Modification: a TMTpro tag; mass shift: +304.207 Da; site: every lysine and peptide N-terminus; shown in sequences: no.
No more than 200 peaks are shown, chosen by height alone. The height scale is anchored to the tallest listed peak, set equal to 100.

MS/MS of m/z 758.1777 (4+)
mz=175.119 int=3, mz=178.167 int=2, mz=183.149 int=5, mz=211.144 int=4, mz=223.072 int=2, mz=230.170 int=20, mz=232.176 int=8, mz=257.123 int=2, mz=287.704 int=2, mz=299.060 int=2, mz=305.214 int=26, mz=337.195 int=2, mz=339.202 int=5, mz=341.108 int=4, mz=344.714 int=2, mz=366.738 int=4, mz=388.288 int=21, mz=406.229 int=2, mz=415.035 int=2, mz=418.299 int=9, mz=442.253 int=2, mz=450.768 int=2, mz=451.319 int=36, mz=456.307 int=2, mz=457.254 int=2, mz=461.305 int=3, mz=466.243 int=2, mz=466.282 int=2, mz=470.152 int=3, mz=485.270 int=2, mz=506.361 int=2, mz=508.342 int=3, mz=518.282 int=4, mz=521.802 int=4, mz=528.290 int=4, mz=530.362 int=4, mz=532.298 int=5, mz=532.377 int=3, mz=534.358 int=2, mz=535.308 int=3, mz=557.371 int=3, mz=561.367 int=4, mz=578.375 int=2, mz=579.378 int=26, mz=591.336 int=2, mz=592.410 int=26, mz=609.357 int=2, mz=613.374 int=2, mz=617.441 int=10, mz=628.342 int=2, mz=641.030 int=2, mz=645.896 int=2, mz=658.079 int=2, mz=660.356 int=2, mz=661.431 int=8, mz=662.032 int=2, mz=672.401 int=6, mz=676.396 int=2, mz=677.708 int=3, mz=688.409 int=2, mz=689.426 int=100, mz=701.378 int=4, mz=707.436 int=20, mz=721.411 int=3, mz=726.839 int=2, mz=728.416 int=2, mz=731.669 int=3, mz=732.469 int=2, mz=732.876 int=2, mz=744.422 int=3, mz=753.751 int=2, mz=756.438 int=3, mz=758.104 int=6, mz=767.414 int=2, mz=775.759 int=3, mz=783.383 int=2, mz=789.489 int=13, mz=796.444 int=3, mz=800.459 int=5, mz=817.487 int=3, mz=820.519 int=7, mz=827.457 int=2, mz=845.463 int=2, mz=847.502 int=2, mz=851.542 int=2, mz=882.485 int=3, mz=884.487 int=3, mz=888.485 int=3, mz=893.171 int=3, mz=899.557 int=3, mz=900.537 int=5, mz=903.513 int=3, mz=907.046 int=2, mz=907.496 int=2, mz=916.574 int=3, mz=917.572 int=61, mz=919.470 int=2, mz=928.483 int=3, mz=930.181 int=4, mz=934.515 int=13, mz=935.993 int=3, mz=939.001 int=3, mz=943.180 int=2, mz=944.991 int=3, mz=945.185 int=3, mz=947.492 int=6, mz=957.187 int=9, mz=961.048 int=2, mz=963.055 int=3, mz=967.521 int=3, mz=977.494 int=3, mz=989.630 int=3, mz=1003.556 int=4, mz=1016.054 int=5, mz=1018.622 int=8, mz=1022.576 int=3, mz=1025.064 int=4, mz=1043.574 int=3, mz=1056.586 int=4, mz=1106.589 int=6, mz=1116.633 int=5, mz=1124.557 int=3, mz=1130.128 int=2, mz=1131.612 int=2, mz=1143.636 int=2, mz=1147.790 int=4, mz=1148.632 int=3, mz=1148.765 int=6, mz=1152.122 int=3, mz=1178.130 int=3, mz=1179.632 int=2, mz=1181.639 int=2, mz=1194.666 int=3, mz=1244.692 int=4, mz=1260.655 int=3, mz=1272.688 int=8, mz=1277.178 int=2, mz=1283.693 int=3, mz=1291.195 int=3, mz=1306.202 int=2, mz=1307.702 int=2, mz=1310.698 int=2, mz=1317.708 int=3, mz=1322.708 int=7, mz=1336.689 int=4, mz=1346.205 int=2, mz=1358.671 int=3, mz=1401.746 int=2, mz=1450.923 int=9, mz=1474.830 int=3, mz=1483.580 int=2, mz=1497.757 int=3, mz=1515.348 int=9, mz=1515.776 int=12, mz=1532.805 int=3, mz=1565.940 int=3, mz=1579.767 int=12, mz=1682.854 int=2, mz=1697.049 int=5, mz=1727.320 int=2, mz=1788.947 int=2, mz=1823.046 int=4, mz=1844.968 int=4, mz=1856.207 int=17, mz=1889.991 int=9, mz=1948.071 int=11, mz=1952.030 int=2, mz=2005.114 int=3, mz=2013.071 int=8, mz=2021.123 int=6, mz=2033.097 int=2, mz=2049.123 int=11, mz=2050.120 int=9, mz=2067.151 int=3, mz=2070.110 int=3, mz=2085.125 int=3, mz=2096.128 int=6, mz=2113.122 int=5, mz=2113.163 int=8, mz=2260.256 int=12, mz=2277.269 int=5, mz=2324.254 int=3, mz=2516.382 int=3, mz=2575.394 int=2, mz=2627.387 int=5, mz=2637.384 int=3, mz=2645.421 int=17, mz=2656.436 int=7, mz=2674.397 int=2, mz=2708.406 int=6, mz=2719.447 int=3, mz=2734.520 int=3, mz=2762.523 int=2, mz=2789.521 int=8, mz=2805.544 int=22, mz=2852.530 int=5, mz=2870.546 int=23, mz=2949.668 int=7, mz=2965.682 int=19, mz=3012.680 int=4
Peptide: IRDQM(ox)AATEQDKTPLQQK 99%
Modifications: oxidation on M5
Chemical formula: C111[13C]21H224N30[15N]6O41S
Theoretical neutral mass: 3028.6797 Da
Matched intensity: 43%
Bond coverage: 16 of 17
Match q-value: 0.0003
Protein: Sarcoplasmic/endoplasmic reticulum calcium ATPase 1 (Atp2a1, Q8R429)
Location: 235-252
Taxon: Mus musculus
Explained peaks: b3 = 689.426, y5 = 917.572, y1 = 451.319, tag ion = 305.214, y2 = 579.378, y3 = 707.436, a4 = 789.489, b11-CH4SO = 1515.776, b11 = 1579.767, b12-CH4SO = 1948.071, y13-NH3 = 2049.123, b1 = 418.299, y13-NH3 isotope = 2050.120, precursor 2+ = 1515.348, y7 = 1450.923, b9-CH4SO = 1272.688, y6 = 1018.622, a3 = 661.431, y4 = 820.519, b7 = 1106.589, b5-NH3 = 947.492, b3-NH3 = 672.401, PLQ internal = 339.202, b4-NH3 = 800.459, PL-CO internal = 183.149, b13 = 2113.122, y5-NH3 = 900.537, y15-CH4SO = 2277.269, b9 = 1336.689, y10 = 1823.046, y13-NH3 2+ = 1025.064, b6 2+ = 518.282, PL internal = 211.144, y2-H2O = 561.367, b4 = 817.487, a13 = 2085.125, y8 = 1565.940, b2-NH3 = 557.371, y15-NH3 = 2324.254, y10-NH3 2+ = 903.513, b10 2+ = 732.876, KT internal = 534.358, QQ internal = 257.123, b8-CH4SO = 1143.636, y9 2+ = 847.502, KT-CO internal = 506.361, b2 2+ = 287.704, QDK internal = 676.396

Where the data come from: The sample derives from Mus musculus. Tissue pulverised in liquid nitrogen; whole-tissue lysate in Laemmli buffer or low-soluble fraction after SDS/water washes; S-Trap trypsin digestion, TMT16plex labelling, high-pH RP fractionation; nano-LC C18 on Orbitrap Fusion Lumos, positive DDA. Digested with trypsin. The instrument in this experiment was Orbitrap Fusion Lumos.